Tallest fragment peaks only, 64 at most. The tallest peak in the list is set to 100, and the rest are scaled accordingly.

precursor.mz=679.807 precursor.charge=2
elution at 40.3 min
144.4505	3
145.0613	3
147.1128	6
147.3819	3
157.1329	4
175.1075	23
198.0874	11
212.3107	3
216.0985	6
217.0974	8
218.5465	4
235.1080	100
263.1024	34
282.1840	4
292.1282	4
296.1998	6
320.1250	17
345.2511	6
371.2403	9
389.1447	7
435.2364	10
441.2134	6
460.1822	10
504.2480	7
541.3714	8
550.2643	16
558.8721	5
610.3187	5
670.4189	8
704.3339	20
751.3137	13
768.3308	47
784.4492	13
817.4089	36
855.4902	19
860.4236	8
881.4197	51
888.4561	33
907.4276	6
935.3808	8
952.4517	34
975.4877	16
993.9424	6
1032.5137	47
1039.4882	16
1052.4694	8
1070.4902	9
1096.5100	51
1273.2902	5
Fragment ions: 145.0613 int GS, 198.0874 int GSA-H2O, 216.0985 int GSA, 235.1080 a2, 263.1024 b2, 292.1282 a3, 320.1250 b3, 371.2403 y3-CH4SO, 389.1447 b4-H2O, 435.2364 y3, 441.2134 y6(2+), 460.1822 b5-H2O, 550.2643 y4, 704.3339 y5-CH4SO, 751.3137 y5-NH3, 768.3308 y5, 881.4197 y6, 888.4561 y7-CH4SO, 952.4517 y7, 975.4877 y8-CH4SO, 1032.5137 y9-CH4SO, 1039.4882 y8, 1096.5100 y9
Best hit: DFGSALW[Dioxidation]DM[Oxidation]IR, probability 0.90
Modified residues: dioxidation on W7 and oxidation on M9
Monoisotopic mass: 1357.5973 Da
Share of listed intensity explained: 72%
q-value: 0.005
Neutral mass: 1357.599 Da
Residues the ladder does not order: D1-F2, M9-R11

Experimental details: This one is from Arabidopsis thaliana. The digesting enzyme was trypsin.